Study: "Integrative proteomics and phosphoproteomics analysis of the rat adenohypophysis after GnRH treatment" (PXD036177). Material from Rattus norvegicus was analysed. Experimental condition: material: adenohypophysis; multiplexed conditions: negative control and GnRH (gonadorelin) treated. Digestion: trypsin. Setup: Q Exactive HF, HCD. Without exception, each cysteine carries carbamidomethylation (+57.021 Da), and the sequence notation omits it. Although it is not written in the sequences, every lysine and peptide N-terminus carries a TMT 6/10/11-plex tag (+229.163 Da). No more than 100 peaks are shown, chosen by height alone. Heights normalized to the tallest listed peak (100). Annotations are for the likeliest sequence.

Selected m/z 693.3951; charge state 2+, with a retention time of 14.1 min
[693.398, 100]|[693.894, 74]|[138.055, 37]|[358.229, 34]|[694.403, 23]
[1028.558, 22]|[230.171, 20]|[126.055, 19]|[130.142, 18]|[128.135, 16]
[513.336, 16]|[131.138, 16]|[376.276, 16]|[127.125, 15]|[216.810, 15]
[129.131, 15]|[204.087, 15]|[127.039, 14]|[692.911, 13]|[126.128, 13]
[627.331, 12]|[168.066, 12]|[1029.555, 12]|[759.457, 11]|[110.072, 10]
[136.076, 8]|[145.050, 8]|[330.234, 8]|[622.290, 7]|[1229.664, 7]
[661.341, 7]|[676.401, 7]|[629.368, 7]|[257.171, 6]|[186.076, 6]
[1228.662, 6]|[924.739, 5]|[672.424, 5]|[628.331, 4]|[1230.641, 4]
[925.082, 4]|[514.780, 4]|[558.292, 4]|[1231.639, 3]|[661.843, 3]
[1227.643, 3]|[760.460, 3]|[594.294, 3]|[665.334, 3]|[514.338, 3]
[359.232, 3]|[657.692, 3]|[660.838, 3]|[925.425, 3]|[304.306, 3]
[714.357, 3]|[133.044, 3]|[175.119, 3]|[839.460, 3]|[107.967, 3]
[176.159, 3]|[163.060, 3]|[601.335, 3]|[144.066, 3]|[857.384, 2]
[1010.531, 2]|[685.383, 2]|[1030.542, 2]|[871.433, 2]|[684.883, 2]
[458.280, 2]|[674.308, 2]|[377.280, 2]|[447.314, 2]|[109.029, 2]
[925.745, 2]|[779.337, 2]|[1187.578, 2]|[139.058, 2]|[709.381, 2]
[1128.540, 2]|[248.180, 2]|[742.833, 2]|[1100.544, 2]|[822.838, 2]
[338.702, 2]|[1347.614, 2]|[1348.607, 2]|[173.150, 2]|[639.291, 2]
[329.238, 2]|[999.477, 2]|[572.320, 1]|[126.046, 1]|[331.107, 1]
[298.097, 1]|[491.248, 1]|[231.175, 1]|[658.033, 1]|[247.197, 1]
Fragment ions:
376.276: y1 +K
447.314: y2 +A
672.424: y4 +PQ
759.457: y5 +S
1028.558: y8 +PGD
514.780: y8^2
358.229: b1 +Q
627.331: b4 +PGD
714.357: b5 +S
330.234: a1
684.883: parent-NH3^2
693.398: parent^2
230.171: intact tag
126.128: reporter ion
127.125: reporter ion
128.135: reporter ion
129.131: reporter ion
130.142: reporter ion
131.138: reporter ion
231.175: intact tag 13C
359.232: b1 13C
377.280: y1 13C
628.331: b4 13C
685.383: parent-NH3^2 13C
693.894: parent^2 13C
760.460: y5 13C
1029.555: y8 13C
Potential peptides:
1. QPGDSPQAK	95%
Mods: only the fixed ones | Molecular formula: C54[13C]8H102N14[15N]2O19 | Calculated mass: 1384.7716 Da | Mass error: +2.9 ppm | Intensity explained: 54% | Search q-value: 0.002 | Order taken from the database: P2-D4, P6-Q7